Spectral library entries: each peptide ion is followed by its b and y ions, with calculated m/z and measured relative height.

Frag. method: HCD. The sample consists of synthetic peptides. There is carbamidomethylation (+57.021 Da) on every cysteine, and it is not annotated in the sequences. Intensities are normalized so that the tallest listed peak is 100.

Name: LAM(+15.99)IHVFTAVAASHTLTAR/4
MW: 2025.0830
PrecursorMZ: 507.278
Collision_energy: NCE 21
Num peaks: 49
175.1190 1 y1
185.1284 17 b2
291.6570 4 b5^2
309.8384 1 y9^3
332.1638 3 b3
341.1913 12 b6^2
342.8612 5 y10^3
347.2037 2 y3
349.7008 3 y6^2
366.5403 2 y11^3
400.2228 3 y12^3
414.7255 7 b7^2
428.7354 9 y8^2
445.2479 1 b4
449.2456 2 y13^3
460.2878 4 y4
464.2540 35 y9^2
465.2493 10 b8^2
482.2684 2 y14^3
489.2589 4 b14^3
500.7679 9 b9^2
513.7881 29 y10^2
522.9414 2 b15^3
527.9547 4 y15^3
549.3067 20 y11^2
550.3021 7 b10^2
560.6361 1 b16^3
561.3355 7 y5
565.6494 13 y16^3
582.3068 9 b5
585.8206 3 b11^2
599.8306 30 y12^2
614.6612 88 y17^3
617.9977 1 b18^3
621.3392 5 b12^2
638.3403 100 y18^3
664.8552 2 b13^2
673.3647 20 y13^2
681.3752 4 b6
698.3944 1 y6
722.8990 2 y14^2
783.9085 1 b15^2
785.4265 2 y7
791.4285 2 y15^2
828.4437 2 b7
856.4636 1 y8
927.5007 1 y9
929.4913 2 b8
1000.5284 4 b9

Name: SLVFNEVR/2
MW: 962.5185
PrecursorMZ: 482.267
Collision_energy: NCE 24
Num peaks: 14
175.1190 5 y1
201.1234 100 b2
274.1874 7 y2
300.1918 35 b3
332.6743 3 y5^2
382.2085 42 y6^2
403.2299 5 y3
438.7505 3 y7^2
447.2602 3 b4
517.2729 35 y4
561.3031 1 b5
664.3413 99 y5
690.3457 1 b6
763.4097 88 y6

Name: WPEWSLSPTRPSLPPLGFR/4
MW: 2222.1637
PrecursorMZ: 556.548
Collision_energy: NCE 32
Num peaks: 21
175.1190 7 y1
284.1393 3 b2
295.1765 13 y5^2
322.1874 2 y2
343.7029 63 y6^2
379.2088 24 y3
413.1819 12 b3
492.2873 23 y9^2
492.2929 23 y4
589.3456 100 y5
599.2612 2 b4
669.3881 17 y12^2
686.3984 11 y6
712.9041 14 y13^2
769.3936 36 b13^2
799.3774 7 b6
812.9621 1 y15^2
886.4094 2 b7
983.5673 4 y9
1240.6110 1 b10
1424.6957 1 b12

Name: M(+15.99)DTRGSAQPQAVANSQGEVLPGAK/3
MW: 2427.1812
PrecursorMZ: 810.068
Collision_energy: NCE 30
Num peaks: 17
147.1128 12 y1
275.1714 9 y3
372.2242 100 y4
485.3082 19 y5
544.7431 19 b10^2
580.2617 42 b11^2
629.7959 26 b12^2
665.3145 13 b13^2
765.8519 11 b15^2
770.4407 37 y8
898.4993 13 y9
985.5313 18 y10
1099.5742 26 y11
1159.5160 17 b11
1170.6113 20 y12
1258.5845 17 b12
1329.6216 11 b13

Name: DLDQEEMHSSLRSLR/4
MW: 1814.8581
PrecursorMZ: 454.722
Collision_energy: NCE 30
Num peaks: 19
175.1190 9 y1
229.1183 19 b2
288.2030 1 y2
319.1859 5 y8^3
322.7137 1 y5^2
344.1452 2 b3
362.8661 5 y9^3
366.2298 5 y6^2
375.2350 4 y3
405.8803 3 y10^3
409.7458 31 y7^2
448.8945 5 y11^3
478.2752 45 y8^2
491.5807 3 y12^3
529.9230 22 y13^3
543.7955 46 y9^2
608.3168 62 y10^2
672.8381 100 y11^2
736.8674 1 y12^2

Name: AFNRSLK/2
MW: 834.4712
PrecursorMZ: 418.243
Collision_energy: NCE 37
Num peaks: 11
147.1128 54 y1
219.1128 16 b2
245.1321 4 b4^2
260.1969 4 y2
347.2289 11 y3
382.7243 23 y6^2
503.3300 6 y4
576.2889 46 b5
617.3729 100 y5
689.3729 6 b6
764.4413 40 y6

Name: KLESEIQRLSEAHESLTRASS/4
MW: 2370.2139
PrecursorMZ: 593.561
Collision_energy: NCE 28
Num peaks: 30
106.0499 6 y1
193.0819 2 y2
242.1863 6 b2
371.2289 3 b3
420.2201 3 y4
494.2463 11 y9^2
507.9388 25 b13^3
521.2678 16 y5
529.7649 30 y10^2
550.9531 28 b14^3
579.9637 15 b15^3
587.3035 6 b5
595.6465 11 y16^3
634.3519 17 y6
637.8022 2 y12^2
638.6607 3 y17^3
651.3409 2 b17^3
657.3566 22 b11^2
667.6714 21 y18^3
692.8752 33 b12^2
694.3442 4 y13^2
710.6855 77 y19^3
721.3839 50 y7
748.3802 100 y20^3
761.4046 12 b13^2
836.4241 4 y15^2
850.4265 35 y8
976.5078 2 b17^2
984.5472 2 b8
1001.0034 4 y18^2

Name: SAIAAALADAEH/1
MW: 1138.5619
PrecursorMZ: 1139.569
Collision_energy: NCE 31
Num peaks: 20
156.0768 59 y1
159.0764 1 b2
272.1605 17 b3
285.1194 15 y2
343.1976 26 b4
356.1565 35 y3
414.2347 51 b5
471.1834 50 y4
485.2718 100 b6
542.2205 61 y5
598.3559 42 b7
655.3046 37 y6
669.3930 18 b8
726.3417 31 y7
784.4199 21 b9
797.3788 19 y8
855.4570 11 b10
868.4159 16 y9
981.5000 7 y10
984.4996 7 b11